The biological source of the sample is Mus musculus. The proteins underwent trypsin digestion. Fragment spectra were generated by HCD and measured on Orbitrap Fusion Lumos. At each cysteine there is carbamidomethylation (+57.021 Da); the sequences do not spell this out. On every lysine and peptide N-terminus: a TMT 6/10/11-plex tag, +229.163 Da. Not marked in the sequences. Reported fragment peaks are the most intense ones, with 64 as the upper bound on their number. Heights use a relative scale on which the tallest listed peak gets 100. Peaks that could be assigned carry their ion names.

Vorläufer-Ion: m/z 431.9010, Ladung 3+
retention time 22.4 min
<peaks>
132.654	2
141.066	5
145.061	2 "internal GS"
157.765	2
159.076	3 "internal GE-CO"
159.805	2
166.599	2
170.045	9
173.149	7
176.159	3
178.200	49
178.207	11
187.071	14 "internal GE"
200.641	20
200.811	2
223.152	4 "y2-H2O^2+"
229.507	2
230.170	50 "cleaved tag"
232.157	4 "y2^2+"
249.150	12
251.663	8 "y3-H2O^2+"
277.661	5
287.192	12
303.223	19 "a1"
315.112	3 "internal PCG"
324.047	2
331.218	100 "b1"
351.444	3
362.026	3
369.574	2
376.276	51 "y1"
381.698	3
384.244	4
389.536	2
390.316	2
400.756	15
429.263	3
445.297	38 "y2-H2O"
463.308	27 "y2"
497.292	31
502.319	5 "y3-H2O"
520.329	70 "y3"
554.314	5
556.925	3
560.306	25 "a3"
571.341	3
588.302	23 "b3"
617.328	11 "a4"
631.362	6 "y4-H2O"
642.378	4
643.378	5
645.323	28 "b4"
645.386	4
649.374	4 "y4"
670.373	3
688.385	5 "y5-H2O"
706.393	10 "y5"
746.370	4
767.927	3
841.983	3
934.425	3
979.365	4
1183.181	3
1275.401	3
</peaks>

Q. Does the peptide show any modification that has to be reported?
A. None.

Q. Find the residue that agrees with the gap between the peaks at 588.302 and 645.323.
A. For a gap of 57.021, the match is glycine (G), with residue mass 57.021.

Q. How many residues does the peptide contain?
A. Residue count: 8.

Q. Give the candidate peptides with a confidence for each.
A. TPCGEGSK (confident)

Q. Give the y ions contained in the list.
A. y1, y2, y3, y4 and y5.